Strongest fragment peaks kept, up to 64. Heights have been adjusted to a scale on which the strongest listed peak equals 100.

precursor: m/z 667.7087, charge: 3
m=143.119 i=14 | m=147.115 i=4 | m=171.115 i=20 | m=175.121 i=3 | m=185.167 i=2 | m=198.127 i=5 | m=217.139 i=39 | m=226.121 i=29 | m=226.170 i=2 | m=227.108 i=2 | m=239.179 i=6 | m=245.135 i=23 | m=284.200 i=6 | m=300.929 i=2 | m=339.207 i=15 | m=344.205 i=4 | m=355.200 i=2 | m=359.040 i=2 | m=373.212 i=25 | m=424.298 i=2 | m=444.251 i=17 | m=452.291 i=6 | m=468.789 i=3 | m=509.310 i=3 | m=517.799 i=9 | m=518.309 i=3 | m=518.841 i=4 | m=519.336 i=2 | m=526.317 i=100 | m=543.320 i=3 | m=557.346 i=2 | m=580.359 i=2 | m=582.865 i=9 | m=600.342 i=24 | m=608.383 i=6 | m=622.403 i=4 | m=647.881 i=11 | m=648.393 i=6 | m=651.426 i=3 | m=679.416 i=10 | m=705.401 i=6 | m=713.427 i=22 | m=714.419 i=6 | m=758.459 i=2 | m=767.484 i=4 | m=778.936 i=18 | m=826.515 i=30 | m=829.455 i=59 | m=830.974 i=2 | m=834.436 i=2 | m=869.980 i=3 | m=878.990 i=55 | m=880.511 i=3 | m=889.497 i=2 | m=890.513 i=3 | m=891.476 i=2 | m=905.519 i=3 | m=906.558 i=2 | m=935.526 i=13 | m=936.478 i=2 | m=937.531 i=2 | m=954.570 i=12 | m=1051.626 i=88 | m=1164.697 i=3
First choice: MLVTFDEELRPLPVSVR
Chance of being right: 0.99
Formula: C90H149N23O26S
Error: +13.9 ppm
Share of listed intensity explained: 32%
Bond coverage: 10 of 16
Species: Homo sapiens
Explained peaks:
m/z 175.121: y1
m/z 217.139: a2
m/z 245.135: b2
m/z 344.205: b3
m/z 518.841: y9²⁺
m/z 557.346: y5
m/z 647.881: y11²⁺
m/z 705.401: y12²⁺
m/z 767.484: y7
m/z 778.936: y13²⁺
m/z 829.455: y14²⁺
m/z 869.980: y15-H2O²⁺
m/z 878.990: y15²⁺
m/z 906.558: y8-NH3
m/z 935.526: y16²⁺
Apparently also in the isolation window: GLIPQLIGVAPEK/2 at m/z 667.92, with y1 147.115, b2 171.115, b3 284.200, y3 373.212, y4 444.251, b5 509.310, y5 543.320, y6 600.342, b6 622.403, y7 713.427, y8 826.515, y9 954.570, y10 1051.626

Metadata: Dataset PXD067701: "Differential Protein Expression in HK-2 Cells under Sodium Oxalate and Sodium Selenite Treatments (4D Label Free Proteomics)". The origin of the sample is Homo sapiens. Sample details: strain: HK-2; material: cells. The sample was digested using trypsin. Instrument used: Q Exactive. Fragmentation used: HCD.